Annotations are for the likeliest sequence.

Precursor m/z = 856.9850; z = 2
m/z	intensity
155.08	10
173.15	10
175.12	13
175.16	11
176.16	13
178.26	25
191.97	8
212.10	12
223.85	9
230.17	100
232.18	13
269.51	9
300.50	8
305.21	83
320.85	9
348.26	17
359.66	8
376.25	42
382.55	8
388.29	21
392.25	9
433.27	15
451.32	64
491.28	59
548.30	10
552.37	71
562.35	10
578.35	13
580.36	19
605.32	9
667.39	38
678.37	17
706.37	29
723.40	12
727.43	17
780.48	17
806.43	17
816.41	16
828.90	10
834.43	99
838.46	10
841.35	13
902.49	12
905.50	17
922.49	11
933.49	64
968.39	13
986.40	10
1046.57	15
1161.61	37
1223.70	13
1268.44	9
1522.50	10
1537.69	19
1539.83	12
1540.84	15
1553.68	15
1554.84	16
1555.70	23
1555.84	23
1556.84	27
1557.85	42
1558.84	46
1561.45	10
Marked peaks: b6 at 834.43; cleaved tag at 305.21; y2 at 552.37; y1 at 451.32; b7 at 933.49; b2 at 491.28; b1 at 376.25; y3 at 667.39; b9 at 1161.61; b5 at 706.37; a1 at 348.26; y4 at 780.48; a5 at 678.37; a6 at 806.43; a7 at 905.50; b6-H2O at 816.41; b8 at 1046.57; b3 at 548.30; b4 at 605.32
Leading candidate: [TMTpro]-ADGGTQVIDTK[TMTpro] (prob. 0.99)
Elemental formula: C61[13C]14H127N15[15N]4O25; Monoisotopic mass: 1711.9602 Da; Mass error: -2.7 ppm; Share of listed intensity explained: 49%; Bond coverage: 10 of 10; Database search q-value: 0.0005; Source protein: Dihydrolipoyl dehydrogenase, mitochondrial (DLD, P09622); Protein's organism: Homo sapiens; Neutral mass: 1711.955 Da; Order not fixed by the main ion series: none

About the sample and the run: The material is from Homo sapiens. The study asks whether the natural product sanglifehrin A, which targets the collagen chaperone cyclophilin B, reduces collagen secretion by activated myofibroblasts. The secreted proteins of TGF-beta1-stimulated IMR-90 lung fibroblasts, with and without sanglifehrin A, were profiled by TMT-labelled quantitative proteomics. Each run holds a fraction of one multiplexed pool. Cleavage enzyme: trypsin.